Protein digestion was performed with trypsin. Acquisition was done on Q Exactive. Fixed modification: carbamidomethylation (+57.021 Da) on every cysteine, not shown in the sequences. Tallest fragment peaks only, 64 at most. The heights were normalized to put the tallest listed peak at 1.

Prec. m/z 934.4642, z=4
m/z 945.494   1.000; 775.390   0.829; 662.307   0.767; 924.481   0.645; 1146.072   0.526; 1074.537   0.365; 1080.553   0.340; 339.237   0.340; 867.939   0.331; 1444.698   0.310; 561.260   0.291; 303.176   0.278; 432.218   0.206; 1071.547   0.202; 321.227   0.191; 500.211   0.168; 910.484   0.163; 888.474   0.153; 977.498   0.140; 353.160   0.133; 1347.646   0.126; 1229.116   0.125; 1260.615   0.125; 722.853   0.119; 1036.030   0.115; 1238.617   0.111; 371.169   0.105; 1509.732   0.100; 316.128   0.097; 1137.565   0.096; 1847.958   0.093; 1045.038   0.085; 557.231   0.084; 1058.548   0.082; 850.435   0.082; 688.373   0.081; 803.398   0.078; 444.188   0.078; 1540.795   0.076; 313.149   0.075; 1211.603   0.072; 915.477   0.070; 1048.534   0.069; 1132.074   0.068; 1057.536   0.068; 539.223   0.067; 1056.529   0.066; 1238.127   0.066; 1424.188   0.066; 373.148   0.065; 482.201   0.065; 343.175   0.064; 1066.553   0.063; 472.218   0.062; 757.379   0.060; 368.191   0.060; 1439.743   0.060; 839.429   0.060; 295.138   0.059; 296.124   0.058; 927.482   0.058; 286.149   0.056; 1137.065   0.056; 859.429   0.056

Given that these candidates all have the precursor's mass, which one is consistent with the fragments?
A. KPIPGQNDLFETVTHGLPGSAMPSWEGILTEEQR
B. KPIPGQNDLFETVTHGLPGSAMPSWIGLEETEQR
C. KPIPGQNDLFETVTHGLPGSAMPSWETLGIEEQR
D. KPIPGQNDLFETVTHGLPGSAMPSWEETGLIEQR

Pick A, KPIPGQNDLFETVTHGLPGSAMPSWEGILTEEQR.

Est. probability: 99%
Ions assigned: 286.149 y2-NH3; 303.176 y2; 313.149 internal PGSA; 316.128 internal WE; 321.227 b3-H2O; 339.237 b3; 353.160 internal PSW-H2O; 371.169 internal PSW; 373.148 internal WEG; 432.218 y3; 444.188 internal PGSAM; 500.211 internal PSWE; 557.231 internal PSWEG; 561.260 y4; 662.307 y5; 722.853 y12++; 757.379 y6-H2O; 775.390 y6; 839.429 b15++; 850.435 b8; 859.429 b16-NH3++; 867.939 b16++; 888.474 y7; 915.477 b17-H2O++; 924.481 b17++; 927.482 y8-H2O; 945.494 y8; 1036.030 b20-H2O++; 1045.038 b20++; 1056.529 y9-H2O; 1057.536 y9-H2O 13C; 1058.548 y9-H2O 13C2; 1071.547 b21-H2O++; 1074.537 y9; 1080.553 b21++; 1137.065 b22-H2O++; 1137.565 b22-NH3++; 1146.072 b22++; 1229.116 b24-H2O++; 1260.615 y10; 1347.646 y11; 1424.188 b27++; 1439.743 b13; 1444.698 y12; 1540.795 b14; 1847.958 b17